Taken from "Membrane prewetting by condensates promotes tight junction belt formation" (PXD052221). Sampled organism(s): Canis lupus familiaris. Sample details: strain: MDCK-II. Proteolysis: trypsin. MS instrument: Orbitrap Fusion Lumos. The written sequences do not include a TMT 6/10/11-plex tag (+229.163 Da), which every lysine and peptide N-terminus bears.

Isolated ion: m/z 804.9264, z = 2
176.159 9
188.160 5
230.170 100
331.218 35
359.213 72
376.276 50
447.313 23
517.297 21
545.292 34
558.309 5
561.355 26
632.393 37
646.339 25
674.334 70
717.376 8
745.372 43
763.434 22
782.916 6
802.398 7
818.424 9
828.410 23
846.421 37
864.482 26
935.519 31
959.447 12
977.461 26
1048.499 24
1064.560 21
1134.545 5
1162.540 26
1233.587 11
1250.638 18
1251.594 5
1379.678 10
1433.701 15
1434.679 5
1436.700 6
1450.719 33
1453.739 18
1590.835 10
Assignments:
  376.276 y1
  447.313 y2
  561.355 y3
  632.393 y4
  763.434 y5
  864.482 y6
  935.519 y7
  1064.560 y8
  1250.638 y9
  359.213 b1
  545.292 b2
  674.334 b3
  745.372 b4
  846.421 b5
  977.461 b6
  1048.499 b7
  1162.540 b8
  1233.587 b9
  828.410 b5-H2O
  959.447 b6-H2O
  331.218 a1
  517.297 a2
  646.339 a3
  717.376 a4
  818.424 a5
  1134.545 a8
  230.170 whole tag
Interpretation: EWEATMANAK (confidence 99%)
Molecular formula: C65[13C]8H115N15[15N]2O21S
Error: -0.0 ppm
Explained intensity: 86%
Backbone bonds with an ion: 9 of 9
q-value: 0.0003
Source protein: LIM domain 7 (LMO7, A0A8C0QLF0)
Measured neutral mass: 1607.838 Da
Order taken from the database: none